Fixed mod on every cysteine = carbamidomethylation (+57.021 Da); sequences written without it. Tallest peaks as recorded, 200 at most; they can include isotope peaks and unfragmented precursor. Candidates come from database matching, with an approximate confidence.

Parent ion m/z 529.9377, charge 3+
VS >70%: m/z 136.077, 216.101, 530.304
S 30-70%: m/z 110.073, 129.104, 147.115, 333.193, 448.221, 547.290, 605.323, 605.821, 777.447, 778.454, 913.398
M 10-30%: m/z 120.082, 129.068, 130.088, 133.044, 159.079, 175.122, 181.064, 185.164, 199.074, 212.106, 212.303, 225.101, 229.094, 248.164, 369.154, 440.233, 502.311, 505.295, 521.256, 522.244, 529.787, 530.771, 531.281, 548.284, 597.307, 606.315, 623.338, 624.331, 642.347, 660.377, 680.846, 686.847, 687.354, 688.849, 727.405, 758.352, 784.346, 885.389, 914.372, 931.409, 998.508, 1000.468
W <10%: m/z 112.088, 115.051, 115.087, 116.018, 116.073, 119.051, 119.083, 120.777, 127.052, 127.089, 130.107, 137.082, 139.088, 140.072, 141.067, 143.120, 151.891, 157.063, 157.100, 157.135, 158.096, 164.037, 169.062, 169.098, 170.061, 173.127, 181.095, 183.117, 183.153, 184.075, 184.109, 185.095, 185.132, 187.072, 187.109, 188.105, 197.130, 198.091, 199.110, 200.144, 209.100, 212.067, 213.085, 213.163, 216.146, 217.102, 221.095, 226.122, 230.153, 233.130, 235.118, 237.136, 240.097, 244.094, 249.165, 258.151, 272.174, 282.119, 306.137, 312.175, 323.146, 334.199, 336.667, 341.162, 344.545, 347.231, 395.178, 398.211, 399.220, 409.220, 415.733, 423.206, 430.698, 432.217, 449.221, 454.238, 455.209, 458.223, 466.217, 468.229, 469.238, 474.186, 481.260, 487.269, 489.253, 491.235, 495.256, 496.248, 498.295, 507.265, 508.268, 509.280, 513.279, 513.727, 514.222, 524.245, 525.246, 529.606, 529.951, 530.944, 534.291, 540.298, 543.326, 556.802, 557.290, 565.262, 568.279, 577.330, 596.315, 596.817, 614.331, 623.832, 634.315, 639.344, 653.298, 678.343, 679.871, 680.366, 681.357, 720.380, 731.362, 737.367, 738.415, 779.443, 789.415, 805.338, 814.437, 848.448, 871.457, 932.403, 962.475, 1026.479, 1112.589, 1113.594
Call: SQYPNENLHSAVTK - 99%
Molecular formula: C68H106N20O24; Theoretical neutral mass: 1586.7689 Da; Intensity explained: 28%; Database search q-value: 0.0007; Taxon: Homo sapiens; Measured neutral mass: 1586.791 Da; Order not shown by the fragments: S1-Q2, E6-L8, S10-A11
Assigned peaks: Imm-H at 110.073, y2-NH3++ at 116.073, y1-H2O at 129.104, y1-NH3 at 130.088, y1-H2O isotope at 130.107, Imm-Y at 136.077, Imm-Y isotope at 137.082, y1 at 147.115, a2 at 188.105, b2-H2O at 198.091, b2-NH3 at 199.074, b2 at 216.101, b2 isotope at 217.102, y2-H2O at 230.153, y2 at 248.164, y2 isotope at 249.165, y3 at 347.231, y5 at 505.295, y10-NH3++ at 548.284, y10++ at 556.802, internal PNENL at 568.279, y11-H2O++ at 596.315, y11-NH3++ at 596.817, y11++ at 605.323, y11++ isotope at 605.821, y6 at 642.347, y12-NH3++ at 678.343, y12++ at 686.847, y12++ isotope at 687.354, y7-NH3 at 738.415, y9 at 998.508, y10 at 1112.589, y10 isotope at 1113.594

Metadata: The sample is from Homo sapiens. Experimental condition: strain: HK-2; material: cells. Protease: trypsin. Instrument and fragmentation method: Q Exactive, HCD.